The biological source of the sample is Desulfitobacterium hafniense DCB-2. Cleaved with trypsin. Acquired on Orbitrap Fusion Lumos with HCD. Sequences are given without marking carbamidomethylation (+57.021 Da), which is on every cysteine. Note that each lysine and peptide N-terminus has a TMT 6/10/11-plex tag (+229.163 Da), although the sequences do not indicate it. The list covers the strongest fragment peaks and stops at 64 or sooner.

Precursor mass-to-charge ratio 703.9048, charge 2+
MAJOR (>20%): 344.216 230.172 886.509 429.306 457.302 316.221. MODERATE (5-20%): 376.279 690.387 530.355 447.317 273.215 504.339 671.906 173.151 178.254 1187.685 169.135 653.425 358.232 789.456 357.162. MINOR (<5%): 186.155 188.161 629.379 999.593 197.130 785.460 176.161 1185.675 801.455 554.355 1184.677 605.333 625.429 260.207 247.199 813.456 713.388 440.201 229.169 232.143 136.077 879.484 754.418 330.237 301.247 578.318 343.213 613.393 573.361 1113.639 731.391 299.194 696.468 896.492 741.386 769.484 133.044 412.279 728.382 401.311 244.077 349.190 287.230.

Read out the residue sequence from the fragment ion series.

A precursor at m/z 703.9048 with charge 2+ means a neutral mass of 1405.795 Da.

b ions: N-terminus first, starting mass one proton (1.007):
b1 344.216: +343.209 = N with the terminal +229.16
b2 457.302: +113.086 = L/I
b3 554.355: +97.053 = P
b4 653.425: +99.070 = V
b5 813.456: +160.031 = C(+57.02)
Step from the final b ion to the whole peptide (MH+ - H2O): 575.34 = unidentified residues

These singly charged ions give only part of the sequence: NLPVC{575.34}. L is written for L/I.

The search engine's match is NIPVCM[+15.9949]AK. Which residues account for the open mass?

Gap 575.34 -> M[+15.9949]AK[+229.1629] (575.330)
The peptide's calculated mass is 1405.783 Da.

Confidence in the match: confident
Fragment annotation:
133.044  immonium C(cam)
169.135  int PV-CO
197.130  int PV
230.172  cleaved tag
316.221  a1
344.216  b1
357.162  int PVC
376.279  y1
429.306  a2
447.317  y2
457.302  b2
530.355  y3-CH4SO
554.355  b3
625.429  a4
653.425  b4
671.906  precursor-CH4SO++
690.387  y4-CH4SO
785.460  a5
789.456  y5-CH4SO
813.456  b5
886.509  y6-CH4SO
896.492  b6-CH4SO
999.593  y7-CH4SO